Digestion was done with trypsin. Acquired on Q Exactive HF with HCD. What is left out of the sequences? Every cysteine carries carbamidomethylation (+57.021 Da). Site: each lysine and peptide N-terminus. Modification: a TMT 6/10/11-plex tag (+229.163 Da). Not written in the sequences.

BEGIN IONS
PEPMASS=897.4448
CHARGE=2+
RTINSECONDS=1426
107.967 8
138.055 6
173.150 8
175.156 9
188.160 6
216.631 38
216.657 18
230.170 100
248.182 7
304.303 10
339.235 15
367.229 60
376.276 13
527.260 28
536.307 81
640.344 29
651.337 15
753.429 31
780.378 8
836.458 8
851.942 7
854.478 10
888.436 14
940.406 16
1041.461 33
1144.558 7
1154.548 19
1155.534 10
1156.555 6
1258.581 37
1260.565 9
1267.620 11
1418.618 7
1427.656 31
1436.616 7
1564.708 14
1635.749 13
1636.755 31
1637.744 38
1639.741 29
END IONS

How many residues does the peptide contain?
Number of residues: 10.

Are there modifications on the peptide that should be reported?
Negative.

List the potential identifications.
{"HCLLTCEDCK": "99%"}

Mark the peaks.
230.170 (cleaved tag), 339.235 (a1), 367.229 (b1), 376.276 (y1), 527.260 (b2), 536.307 (y2), 640.344 (b3), 651.337 (y3), 753.429 (b4), 780.378 (y4), 836.458 (b5-H2O), 854.478 (b5), 888.436 (p-H2O++), 940.406 (y5), 1041.461 (y6), 1154.548 (y7), 1258.581 (b8), 1267.620 (y8), 1418.618 (b9), 1427.656 (y9)